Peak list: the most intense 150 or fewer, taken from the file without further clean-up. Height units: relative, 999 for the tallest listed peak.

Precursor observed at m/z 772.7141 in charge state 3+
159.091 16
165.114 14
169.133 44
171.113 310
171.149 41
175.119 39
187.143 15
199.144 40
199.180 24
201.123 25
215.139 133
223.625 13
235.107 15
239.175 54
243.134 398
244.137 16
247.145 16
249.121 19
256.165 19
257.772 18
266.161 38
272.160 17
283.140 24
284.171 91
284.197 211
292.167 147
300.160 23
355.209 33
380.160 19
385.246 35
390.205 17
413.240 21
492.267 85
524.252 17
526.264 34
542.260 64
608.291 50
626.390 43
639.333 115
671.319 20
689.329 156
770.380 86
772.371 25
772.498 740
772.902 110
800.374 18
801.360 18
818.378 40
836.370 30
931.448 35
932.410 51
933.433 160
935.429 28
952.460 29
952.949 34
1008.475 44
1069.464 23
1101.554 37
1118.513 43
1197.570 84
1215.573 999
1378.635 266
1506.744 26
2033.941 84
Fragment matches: y10+ (1215.573), int. LE (243.134), b2+ (171.113), y11+ (1378.635), b3+ (284.197), y7+ (933.433), int. YK (292.167), int. LE-CO (215.139), y5+ (639.333), y2+ (284.171), y6+ (770.380), y4+ (492.267), int. SYKY (542.260), y10++ (608.291), b17-NH3++ (1008.475), y9+ (1118.513), y2-H2O+ (266.161), b9+ (1101.554), a4+ (385.246), int. FSYK (526.264), y3+ (355.209), y15++ (952.460), y12+ (1506.744), int. PGQ (283.140), b4+ (413.240), int. LEF (390.205), int. LE isotope (244.137), int. FS (235.107)
Plausible peptides:
#1 GILEFSYKYPGQYMFHAHK - 99%
Modifications: none; Theoretical neutral mass: 2315.1197 Da; Precursor error: +0.3 ppm; Intensity explained: 64%; Bond coverage: 13 of 18; Source protein: Copper-containing nitrite reductase (NVIE_000600, A0A060HF44); Observed mass: 2315.120 Da; Residues the ladder does not order: G1-I2, F5-Y7, G11-Q12, H18-K19

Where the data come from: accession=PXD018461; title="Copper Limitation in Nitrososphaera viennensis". The sample originates from Nitrososphaera viennensis EN76. Sample details: strain: EN76; material: cells; treatment: copper limitation (TETA chelator); time: 13 days; extract: TRIzol protein extract. Proteolysis was carried out with trypsin. Which instrument? Q Exactive Plus. Multiply charged fragments may be listed at their singly charged m/z, since the data were charge-deconvoluted.